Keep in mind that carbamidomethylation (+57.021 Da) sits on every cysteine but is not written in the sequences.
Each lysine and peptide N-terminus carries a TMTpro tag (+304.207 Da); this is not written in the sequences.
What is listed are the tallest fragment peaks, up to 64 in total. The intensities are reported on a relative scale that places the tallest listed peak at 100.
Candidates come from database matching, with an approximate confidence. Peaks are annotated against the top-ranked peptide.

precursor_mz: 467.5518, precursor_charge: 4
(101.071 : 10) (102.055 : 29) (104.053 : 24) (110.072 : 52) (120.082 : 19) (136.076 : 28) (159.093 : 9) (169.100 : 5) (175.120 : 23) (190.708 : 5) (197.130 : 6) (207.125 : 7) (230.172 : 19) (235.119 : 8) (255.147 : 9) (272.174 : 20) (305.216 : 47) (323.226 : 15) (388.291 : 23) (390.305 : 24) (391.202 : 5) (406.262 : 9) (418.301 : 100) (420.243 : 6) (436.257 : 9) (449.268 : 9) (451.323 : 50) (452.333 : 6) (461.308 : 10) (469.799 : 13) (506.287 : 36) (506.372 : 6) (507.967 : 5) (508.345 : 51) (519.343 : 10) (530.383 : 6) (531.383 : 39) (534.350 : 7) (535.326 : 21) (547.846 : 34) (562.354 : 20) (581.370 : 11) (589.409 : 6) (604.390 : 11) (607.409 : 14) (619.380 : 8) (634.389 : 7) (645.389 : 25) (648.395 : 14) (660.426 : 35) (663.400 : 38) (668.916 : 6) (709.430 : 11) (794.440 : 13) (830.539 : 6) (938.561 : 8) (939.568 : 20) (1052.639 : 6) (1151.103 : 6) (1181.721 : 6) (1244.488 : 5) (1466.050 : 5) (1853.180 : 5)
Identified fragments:
  175.120 y1
  272.174 y2
  506.287 y4
  469.799 y5^2
  519.343 y6^2
  547.846 y7^2
  604.390 y8^2
  668.916 y9^2
  418.301 b1
  531.383 b2
  660.426 b3
  830.539 b5
  255.147 y2-NH3
  390.305 a1
  102.055 imm E
  110.072 imm H
  305.216 intact tag
Best match: LLELGVKPHPR (secure)
Formula: C74[13C]14H149N19[15N]4O20; Mass error: +4.3 ppm; Bonds covered: 9 of 10; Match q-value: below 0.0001; Observed mass: 1866.178 Da

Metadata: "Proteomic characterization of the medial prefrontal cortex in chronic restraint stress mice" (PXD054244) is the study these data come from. The biological source of the sample is Mus musculus. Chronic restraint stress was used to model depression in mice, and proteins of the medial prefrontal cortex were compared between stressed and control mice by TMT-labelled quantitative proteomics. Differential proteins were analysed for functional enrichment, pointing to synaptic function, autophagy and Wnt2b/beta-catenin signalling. Sample conditions: material: medial prefrontal cortex. The digesting enzyme was trypsin. Which instrument? Orbitrap Fusion Lumos.